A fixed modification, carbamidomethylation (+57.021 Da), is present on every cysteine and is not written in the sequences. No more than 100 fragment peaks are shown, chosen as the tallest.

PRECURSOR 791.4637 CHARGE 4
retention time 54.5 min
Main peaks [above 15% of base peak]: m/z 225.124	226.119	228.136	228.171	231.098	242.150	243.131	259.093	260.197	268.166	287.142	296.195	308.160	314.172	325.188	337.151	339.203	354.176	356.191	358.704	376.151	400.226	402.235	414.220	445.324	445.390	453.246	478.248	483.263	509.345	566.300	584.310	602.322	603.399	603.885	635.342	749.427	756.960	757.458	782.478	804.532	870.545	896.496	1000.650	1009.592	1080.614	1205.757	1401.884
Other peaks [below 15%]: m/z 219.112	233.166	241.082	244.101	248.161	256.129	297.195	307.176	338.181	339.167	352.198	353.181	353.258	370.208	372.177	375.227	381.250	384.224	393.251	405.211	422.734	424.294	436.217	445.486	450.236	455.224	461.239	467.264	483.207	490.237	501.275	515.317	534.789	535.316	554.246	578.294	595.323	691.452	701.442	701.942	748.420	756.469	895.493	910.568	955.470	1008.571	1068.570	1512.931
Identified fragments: y2 +TK at 248.161 | y4 +PG at 402.235 | y5 +L at 515.317 | y8 +PAV at 782.478 | y9 +K at 910.568 | y12 +PVV at 1205.757 | y14 +PV at 1401.884 | y14^2 at 701.442 | y17^2 +PLQ at 870.545 | b2 +(ac)-IM at 287.142 | b3 +L at 400.226 | b4 +T at 501.275 | b5 +T at 602.322 | b9 at 1068.570 | y4-H2O at 384.224 | y15-NH3 at 1512.931 | y15-H2O^2 at 756.469 | y15-NH3^2 at 756.960 | b4-H2O at 483.263 | b5-H2O at 584.310 | int. PGT at 256.129 | int. PAV at 268.166 | int. VPV at 296.195 | int. LNP at 325.188 | int. PLQ at 339.203 | int. PQQ at 354.176 | int. QLN at 356.191 | int. QQI at 370.208 | int. PAVL at 381.250 | int. PVPV at 393.251 | int. PVVK at 424.294 | int. QLNP at 453.246 | int. TPQQ at 455.224 | int. PQQI at 467.264 | int. PQQIQ at 595.323 | y14^2 13C at 701.942 | y15-NH3^2 13C at 757.458
Best hit: (ac)-IMLTTPQQIQLNPLQPVPVVKPAVLPGTK
Match probability: 40%
Alternatives: n/a

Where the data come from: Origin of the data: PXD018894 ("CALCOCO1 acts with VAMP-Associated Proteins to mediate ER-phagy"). Source organism: Homo sapiens. Enzymatic digestion was performed using trypsin. Mass spectrometer: Q Exactive. Fragmentation method: HCD.